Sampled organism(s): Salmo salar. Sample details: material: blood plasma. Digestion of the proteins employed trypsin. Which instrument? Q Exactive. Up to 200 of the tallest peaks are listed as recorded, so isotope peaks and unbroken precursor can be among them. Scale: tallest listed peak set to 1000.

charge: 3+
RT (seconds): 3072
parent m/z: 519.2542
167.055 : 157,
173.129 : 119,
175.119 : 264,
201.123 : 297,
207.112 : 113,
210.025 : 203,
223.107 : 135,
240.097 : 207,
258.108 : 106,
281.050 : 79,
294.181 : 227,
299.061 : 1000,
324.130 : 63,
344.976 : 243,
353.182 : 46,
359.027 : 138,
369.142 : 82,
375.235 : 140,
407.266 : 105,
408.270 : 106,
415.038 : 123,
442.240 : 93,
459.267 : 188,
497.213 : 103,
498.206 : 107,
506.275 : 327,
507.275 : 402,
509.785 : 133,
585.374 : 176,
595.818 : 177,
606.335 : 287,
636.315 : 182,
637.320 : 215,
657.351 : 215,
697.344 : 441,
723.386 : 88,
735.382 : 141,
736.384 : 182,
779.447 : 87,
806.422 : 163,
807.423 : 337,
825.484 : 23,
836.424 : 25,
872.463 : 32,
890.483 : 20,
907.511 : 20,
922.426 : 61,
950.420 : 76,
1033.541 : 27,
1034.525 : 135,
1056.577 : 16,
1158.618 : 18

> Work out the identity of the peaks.
175.12 = y_1 +R | 459.27 = y_4 +NLG | 606.34 = y_5 +F | 735.38 = y_6 +E | 836.42 = y_7 +T | 1034.53 = y_9 +PT | 595.82 = y_10^2+ +R | 950.42 = b_8 | 442.24 = y_4-NH3 | 223.11 = a_2 | 922.43 = a_8

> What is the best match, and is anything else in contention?
1) YSDRPTTEFNLGR [99%]